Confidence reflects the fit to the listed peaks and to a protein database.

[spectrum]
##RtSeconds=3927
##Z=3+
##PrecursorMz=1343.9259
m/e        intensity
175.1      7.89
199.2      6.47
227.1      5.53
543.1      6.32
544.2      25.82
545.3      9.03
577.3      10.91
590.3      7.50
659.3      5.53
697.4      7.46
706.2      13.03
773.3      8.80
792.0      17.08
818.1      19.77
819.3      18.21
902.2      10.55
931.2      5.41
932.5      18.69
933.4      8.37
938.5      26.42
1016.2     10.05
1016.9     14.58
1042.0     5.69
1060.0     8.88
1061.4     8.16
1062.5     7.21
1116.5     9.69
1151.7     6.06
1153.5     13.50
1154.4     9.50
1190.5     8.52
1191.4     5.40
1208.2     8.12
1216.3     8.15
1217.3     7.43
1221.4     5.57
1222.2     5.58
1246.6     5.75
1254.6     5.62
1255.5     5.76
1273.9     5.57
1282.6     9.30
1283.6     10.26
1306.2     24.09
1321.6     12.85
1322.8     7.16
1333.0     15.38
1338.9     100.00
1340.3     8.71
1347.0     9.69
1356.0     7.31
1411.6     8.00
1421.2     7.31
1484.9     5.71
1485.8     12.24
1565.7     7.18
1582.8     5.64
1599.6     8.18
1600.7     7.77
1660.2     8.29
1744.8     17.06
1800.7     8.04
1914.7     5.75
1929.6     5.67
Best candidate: DRAEAYLIEEMYDEAIQDYETAQEHNENDQQIR
Confidence in the match: secure
PTMs: none | Formula: C169H253N47O66S | Calculated monoisotopic mass: 4028.7606 Da | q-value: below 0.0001 | Organism: Homo sapiens | Observed mass: 4028.756 Da | Stretches of unproven order: D1-A5, E14-E20, T21-Q23, Q30-I32
Assigned peaks:
- y1, 175.1
- y4, 544.2
- y5, 659.3
- y6, 773.3
- y7, 902.2
- y8, 1016.2
- y9, 1153.5
- y9 2+, 577.3
- y10, 1282.6
- y13, 1582.8
- y13 2+, 792.0
- y20 2+, 1216.3
- y21 2+, 1273.9
- y28 2+, 1744.8
- b5, 543.1
- b6, 706.2
- b8, 932.5
- b9, 1061.4
- b10, 1190.5
- b11, 1321.6
- b13, 1599.6
- y13-NH3, 1565.7
- y23-H2O 2+, 1411.6
- y4 M+1, 545.3
- b8 M+1, 933.4
- y9 M+1, 1154.4
- b10 M+1, 1191.4
- b11 M+1, 1322.8
- b13 M+1, 1600.7

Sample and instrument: The study covers Homo sapiens and Human coronavirus OC43. Experimental condition: strain: HEK293; material: cells. Digestion enzyme: trypsin. Instrument = Orbitrap Fusion Lumos; fragmentation = HCD. MS2 resolution: low (0.5 m/z tolerance).